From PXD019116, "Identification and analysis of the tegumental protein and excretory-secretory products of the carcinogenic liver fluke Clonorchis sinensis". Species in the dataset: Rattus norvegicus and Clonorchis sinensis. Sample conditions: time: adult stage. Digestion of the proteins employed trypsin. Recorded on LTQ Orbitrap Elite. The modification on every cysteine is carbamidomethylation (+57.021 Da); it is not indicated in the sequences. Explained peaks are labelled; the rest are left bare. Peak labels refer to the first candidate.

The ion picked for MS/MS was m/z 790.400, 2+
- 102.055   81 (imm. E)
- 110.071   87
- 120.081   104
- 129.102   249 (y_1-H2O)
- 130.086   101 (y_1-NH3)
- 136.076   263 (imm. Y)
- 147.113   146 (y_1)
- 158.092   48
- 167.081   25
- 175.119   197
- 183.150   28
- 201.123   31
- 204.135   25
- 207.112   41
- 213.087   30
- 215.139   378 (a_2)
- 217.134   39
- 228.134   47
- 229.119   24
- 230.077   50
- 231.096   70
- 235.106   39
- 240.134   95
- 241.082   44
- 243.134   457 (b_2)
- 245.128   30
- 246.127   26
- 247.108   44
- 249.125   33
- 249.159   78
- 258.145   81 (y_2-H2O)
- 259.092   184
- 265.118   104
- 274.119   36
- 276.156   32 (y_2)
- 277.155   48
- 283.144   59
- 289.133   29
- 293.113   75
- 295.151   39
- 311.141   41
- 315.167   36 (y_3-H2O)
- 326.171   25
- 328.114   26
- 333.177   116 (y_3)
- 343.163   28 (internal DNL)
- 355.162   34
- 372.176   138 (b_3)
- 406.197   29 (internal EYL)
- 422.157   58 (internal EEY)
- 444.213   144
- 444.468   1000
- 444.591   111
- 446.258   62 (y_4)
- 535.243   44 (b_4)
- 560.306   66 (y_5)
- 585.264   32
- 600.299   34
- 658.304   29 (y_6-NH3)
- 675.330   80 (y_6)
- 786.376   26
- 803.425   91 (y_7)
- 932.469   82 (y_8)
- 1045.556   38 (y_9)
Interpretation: IEEYLEKDNLGEK
Probability correct: 0.99
Modifications: none
Elemental formula: C69H110N16O26
Intensity explained: 45%
Bonds covered: 11 of 12
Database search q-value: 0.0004
From protein: Uncharacterized protein (CSKR_200262, Q8MXC3)
Order taken from the database: I1-E2